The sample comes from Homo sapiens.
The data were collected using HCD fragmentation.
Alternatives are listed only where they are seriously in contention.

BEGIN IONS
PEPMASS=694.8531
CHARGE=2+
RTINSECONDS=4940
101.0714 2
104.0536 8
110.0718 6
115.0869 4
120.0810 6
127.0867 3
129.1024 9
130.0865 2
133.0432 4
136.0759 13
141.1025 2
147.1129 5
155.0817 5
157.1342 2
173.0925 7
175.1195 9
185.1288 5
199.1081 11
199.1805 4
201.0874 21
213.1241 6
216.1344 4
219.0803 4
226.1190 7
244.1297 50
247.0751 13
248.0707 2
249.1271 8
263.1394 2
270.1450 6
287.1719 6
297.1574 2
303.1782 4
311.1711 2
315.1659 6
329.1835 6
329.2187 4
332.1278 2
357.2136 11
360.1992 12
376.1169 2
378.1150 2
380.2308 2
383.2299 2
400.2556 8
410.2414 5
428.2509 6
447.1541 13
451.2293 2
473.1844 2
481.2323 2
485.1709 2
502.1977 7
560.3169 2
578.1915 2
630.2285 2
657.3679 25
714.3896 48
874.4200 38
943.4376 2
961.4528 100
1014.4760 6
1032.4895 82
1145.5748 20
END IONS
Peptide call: SGVLASC(cam)GPSLGGAR (confidence 99%)
Modified residues: carbamidomethylation on C7
Monoisotopic mass: 1387.6878 Da
Precursor mass error: +2.8 ppm
Matched intensity: 71%
Source protein: Keratin, type II cuticular Hb4 (KRT84, Q9NSB2)
Position in protein: 524-538
Order not fixed by the main ion series: S1-V3, S10-L11, G13-A14
Matched peaks: 175.1195 = y1; 303.1782 = y3; 360.1992 = y4; 560.3169 = y6; 657.3679 = y7; 714.3896 = y8; 874.4200 = y9; 961.4528 = y10; 481.2323 = y10++; 1032.4895 = y11; 1145.5748 = y12; 244.1297 = b3; 357.2136 = b4; 428.2509 = b5; 943.4376 = y10-H2O; 1014.4760 = y11-H2O; 226.1190 = b3-H2O; 410.2414 = b5-H2O; 216.1344 = a3; 329.2187 = a4; 400.2556 = a5; 127.0867 = GP-CO internal; 155.0817 = GP internal; 157.1342 = LA-CO internal; 185.1288 = LA internal; 248.0707 = SC(cam) internal; 315.1659 = SLGG internal; 133.0432 = imm(C(cam))